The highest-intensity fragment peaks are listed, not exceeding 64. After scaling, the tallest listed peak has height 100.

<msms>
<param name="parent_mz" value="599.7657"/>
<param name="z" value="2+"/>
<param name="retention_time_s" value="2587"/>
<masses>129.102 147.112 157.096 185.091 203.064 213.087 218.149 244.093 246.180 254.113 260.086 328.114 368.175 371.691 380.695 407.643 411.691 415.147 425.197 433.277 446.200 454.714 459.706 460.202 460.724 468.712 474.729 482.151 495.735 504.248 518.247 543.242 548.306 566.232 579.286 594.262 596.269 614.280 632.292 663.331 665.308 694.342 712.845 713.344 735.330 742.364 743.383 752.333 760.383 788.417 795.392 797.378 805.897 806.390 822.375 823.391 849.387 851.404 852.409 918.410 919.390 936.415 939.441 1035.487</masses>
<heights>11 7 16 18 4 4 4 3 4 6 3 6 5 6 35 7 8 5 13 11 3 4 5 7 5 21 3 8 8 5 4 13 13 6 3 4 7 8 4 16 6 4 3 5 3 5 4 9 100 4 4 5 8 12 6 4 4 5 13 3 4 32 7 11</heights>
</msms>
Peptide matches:
  SN[Deamidated]GSGTM[Oxidation]SDVVK, good
Modifications: deamidation on N2 and oxidation on M7; Formula: C46H79N13O22S; Theoretical neutral mass: 1197.5183 Da; Mass error: -1.2 ppm; Share of listed intensity explained: 10%; Backbone bonds with an ion: 7 of 11; Order not shown by the fragments: S1-N2, M7-V10
Fragment ions: 147.112: y1 +K | 246.180: y2 +V | 694.342: y6 | 795.392: y7 +T | 852.409: y8 +G | 939.441: y9 +S | 203.064: b2 +SN[Deamidated] | 260.086: b3 +G | 129.102: y1-H2O | 788.417: y8-CH4SO

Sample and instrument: Conditions of this sample: organism: Saccharomyces cerevisiae. The proteins had been digested by trypsin. Acquired with HCD fragmentation.